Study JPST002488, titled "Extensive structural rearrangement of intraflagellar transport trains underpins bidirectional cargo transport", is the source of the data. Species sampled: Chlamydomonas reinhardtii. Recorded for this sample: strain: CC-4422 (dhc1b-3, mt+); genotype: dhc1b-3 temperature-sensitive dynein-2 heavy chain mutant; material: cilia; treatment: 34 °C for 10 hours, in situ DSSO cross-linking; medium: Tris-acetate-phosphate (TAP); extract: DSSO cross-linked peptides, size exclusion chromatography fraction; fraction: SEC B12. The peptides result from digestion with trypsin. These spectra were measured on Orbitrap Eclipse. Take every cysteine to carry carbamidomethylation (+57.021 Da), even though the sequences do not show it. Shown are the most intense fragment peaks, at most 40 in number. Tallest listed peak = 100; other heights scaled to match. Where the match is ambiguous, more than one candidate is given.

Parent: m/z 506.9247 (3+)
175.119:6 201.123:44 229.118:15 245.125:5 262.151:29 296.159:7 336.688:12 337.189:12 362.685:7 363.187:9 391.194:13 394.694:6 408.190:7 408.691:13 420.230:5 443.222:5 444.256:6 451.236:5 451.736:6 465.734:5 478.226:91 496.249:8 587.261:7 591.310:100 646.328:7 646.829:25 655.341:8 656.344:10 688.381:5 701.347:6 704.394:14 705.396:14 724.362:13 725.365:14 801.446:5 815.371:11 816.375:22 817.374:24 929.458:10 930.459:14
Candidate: DIKPSNCLLSESR
Chance of being right: 0.99
Also possible: none in contention
PTMs: only the fixed ones
Theoretical neutral mass: 1517.7508 Da
Precursor mass error: +1.0 ppm
Backbone bonds with an ion: 8 of 12
From protein: Protein kinase domain-containing protein (CHLRE_01g002550v5, A0A2K3E4T2)
Location: 229-241
Organism: Chlamydomonas reinhardtii
Residues the ladder does not order: D1-I2, K3-N6
Marked peaks: 591.310 = y5 | 478.226 = y4 | 201.123 = a2 | 262.151 = y2 | 229.118 = b2 | 704.394 = y6 | 391.194 = y3 | 815.371 = b7 | 655.341 = b6 | 408.190 = b7++ | 296.159 = y5++ | 175.119 = y1 | 245.125 = y2-NH3